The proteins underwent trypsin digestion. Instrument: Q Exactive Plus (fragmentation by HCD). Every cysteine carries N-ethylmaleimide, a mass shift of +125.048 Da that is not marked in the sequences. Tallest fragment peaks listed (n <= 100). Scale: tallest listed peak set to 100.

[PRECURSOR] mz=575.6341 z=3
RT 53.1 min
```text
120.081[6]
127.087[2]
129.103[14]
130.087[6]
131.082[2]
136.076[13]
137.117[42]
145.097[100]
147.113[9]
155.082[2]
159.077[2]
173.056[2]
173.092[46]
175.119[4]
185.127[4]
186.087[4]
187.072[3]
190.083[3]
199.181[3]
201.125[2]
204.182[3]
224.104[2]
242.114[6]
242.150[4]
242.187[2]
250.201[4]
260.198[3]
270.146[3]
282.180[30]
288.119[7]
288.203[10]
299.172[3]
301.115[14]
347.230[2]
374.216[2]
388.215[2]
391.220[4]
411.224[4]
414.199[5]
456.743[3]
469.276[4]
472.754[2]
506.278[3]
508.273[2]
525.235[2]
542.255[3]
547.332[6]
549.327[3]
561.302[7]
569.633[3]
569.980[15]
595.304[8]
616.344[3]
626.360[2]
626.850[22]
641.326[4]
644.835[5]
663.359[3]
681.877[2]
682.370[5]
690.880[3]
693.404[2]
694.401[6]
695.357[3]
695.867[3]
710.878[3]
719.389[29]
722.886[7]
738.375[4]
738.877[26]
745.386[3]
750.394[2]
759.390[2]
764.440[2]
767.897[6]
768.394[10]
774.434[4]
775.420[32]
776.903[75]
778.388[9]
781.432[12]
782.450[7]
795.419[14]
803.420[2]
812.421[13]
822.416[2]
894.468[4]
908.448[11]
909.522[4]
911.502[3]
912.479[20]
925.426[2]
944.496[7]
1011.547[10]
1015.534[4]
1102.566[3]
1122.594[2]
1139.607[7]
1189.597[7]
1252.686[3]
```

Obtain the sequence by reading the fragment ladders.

Precursor m/z = 575.6341, charge = 3+, neutral mass = 1723.880 Da.

In the y series, reading runs from the C-terminus and begins at water plus a proton (19.018):
y1 147.113: +128.095 = K
y2 260.198: +113.085 = L/I
y3 347.230: +87.032 = S
y5 549.327: +202.097 = a mass that would fit A + M, or T + T
y7 775.420: +226.093 = a mass that would fit E + P
y8 912.479: +137.059 = H
y9 1011.547: +99.068 = V
y10 1139.607: +128.060 = Q
y11 1252.686: +113.079 = L/I
Step from the last y ion to MH+: 472.20 = residues not identified by this step

In the b series, reading runs from the N-terminus and begins at a proton (1.007):
b2 173.092: +172.085 = a mass that would fit A + T
b3 288.119: +115.027 = D

b 288.119 plus y 1252.686 differs from the neutral mass plus two protons by 185.09 = a mass that would fit A + N, or G + Q

Partial sequence: <gap 172.085>D<gap 185.09>LQVH<gap 226.093><gap 202.097>SLK. Read L as L or I.

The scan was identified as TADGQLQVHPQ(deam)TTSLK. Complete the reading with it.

The gap of 172.085 is TA, calculated 172.085.
The gap of 185.09 is GQ, calculated 185.080.
The gap of 226.093 is PQ(deam), calculated 226.095.
The gap of 202.097 is TT, calculated 202.095.
The whole peptide comes to 1723.874 Da, against 1723.880 measured.

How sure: 0.95
Identified fragments: 129.10 y1-H2O, 130.09 y1-NH3, 145.10 a2, 147.11 y1, 155.08 b2-H2O, 159.08 int AD-CO, 173.06 int DG, 173.09 b2, 186.09 int GQ, 187.07 int AD, 201.13 int SL, 242.15 int QL, 242.19 y2-H2O, 260.20 y2, 288.12 b3, 299.17 int GQL, 301.12 int DGQ, 347.23 y3, 388.22 y7++, 414.20 int DGQL, 456.74 y8++, 469.28 int QLQV, 506.28 y9++, 549.33 y5, 561.30 y10-H2O++, 569.63 parent-H2O+++, 626.85 y11++, 681.88 y12-H2O++, 682.37 y12-NH3++, 690.88 y12++, 710.88 y13-NH3++, 719.39 y13++, 767.90 y14-H2O++, 768.39 y14-NH3++, 775.42 y7, 776.90 y14++, 803.42 y15-H2O++, 812.42 y15++, 894.47 y8-H2O, 912.48 y8, 1011.55 y9, 1139.61 y10, 1252.69 y11